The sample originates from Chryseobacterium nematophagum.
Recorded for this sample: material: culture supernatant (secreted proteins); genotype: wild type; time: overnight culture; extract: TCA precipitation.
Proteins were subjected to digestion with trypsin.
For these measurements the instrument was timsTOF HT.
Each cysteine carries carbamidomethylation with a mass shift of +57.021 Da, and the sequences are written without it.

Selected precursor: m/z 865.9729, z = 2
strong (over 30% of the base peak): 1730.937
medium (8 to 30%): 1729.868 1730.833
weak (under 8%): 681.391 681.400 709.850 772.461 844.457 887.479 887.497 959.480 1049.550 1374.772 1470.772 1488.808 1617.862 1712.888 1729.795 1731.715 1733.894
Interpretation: IENPKVYN[+0.9840]LDINGLK [fairly confident, 85%]
Monoisotopic mass: 1729.9251 Da; Cleavages seen: 6 of 14; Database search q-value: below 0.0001; Neutral mass: 1729.931 Da
Peaks accounted for: 772.461 -> y(7); 887.479 -> y(8); 1374.772 -> y(12); 1488.808 -> y(13); 1617.862 -> y(14); 681.391 -> b(6); 844.457 -> b(7); 959.480 -> b(8); 1470.772 -> y(13)-H2O; 1730.937 -> prec